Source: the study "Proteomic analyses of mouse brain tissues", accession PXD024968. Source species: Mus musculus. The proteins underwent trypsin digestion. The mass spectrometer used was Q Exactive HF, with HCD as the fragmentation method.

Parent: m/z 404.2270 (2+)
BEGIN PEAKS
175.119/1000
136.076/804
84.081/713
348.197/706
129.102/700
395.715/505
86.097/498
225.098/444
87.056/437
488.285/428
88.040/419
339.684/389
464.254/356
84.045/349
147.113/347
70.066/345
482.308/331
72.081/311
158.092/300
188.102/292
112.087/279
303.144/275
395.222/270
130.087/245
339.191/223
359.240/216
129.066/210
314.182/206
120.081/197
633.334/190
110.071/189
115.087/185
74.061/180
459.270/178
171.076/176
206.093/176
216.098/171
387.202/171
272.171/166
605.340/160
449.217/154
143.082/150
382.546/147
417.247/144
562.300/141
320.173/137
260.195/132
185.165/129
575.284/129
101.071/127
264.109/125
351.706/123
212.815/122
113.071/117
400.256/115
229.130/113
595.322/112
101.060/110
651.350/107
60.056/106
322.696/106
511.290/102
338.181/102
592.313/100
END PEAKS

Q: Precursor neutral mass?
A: 806.439 Da, which is the difference m/z − 1.00728 multiplied by 2.

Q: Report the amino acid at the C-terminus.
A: The residue is arginine (R).

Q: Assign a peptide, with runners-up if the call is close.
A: SHTPIPR
Probability: 95%
Lower-ranked matches: none

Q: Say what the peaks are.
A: 175.119 y1, 272.171 y2, 482.308 y4, 225.098 b2, 633.334 b6, 158.092 y1-NH3, 351.706 y6-H2O²⁺, 605.340 a6, 395.222 p-H2O²⁺, 395.715 p-NH3²⁺, 70.066 imm. P, 74.061 imm. T, 86.097 imm. L/I, 110.071 imm. H, 112.087 imm. R-NH3

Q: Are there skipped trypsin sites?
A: Missed cleavages: none.

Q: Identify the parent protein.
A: Myozenin-3 (Myoz3, Q8R4E4), residues 177 to 183.